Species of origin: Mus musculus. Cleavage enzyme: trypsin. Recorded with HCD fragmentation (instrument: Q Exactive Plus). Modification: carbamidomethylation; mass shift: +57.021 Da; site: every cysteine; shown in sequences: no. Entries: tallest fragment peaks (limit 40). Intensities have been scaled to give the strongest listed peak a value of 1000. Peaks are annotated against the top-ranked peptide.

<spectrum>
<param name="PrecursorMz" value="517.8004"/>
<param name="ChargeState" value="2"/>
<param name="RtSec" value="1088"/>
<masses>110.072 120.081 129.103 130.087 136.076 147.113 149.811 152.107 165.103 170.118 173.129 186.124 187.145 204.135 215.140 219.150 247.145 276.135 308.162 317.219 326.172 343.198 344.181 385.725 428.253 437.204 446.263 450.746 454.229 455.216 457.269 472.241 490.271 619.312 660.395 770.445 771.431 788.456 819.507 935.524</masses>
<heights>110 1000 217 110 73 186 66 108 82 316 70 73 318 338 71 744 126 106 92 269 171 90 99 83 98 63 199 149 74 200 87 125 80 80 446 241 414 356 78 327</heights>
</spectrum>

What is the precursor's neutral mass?
1033.586 Da; that is (m/z − 1.00728) times 2.

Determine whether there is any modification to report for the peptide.
Yes: hydroxyisobutyrylation on K4.

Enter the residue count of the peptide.
The peptide is 8 residues long.

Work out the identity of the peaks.
imm(F) 120.081 | y1-H2O 129.103 | y1-NH3 130.087 | y1 147.113 | y2-H2O 186.124 | y2 204.135 | a2 219.150 | b2 247.145 | internal-FQ 276.135 | y3 317.219 | internal-K[hydroxyisobutyryl]E-H2O 326.172 | internal-QK[hydroxyisobutyryl] 343.198 | internal-K[hydroxyisobutyryl]E 344.181 | y6-H2O(2+) 385.725 | y4-H2O 428.253 | y4 446.263 | internal-QK[hydroxyisobutyryl]E-H2O 454.229 | internal-K[hydroxyisobutyryl]EL 457.269 | internal-QK[hydroxyisobutyryl]E 472.241 | internal-FQK[hydroxyisobutyryl] 490.271 | internal-FQK[hydroxyisobutyryl]E 619.312 | y5 660.395 | y6-H2O 770.445 | y6-NH3 771.431 | y6 788.456 | y7 935.524

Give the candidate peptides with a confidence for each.
VFQK[hydroxyisobutyryl]ELGK
Match confidence: 90%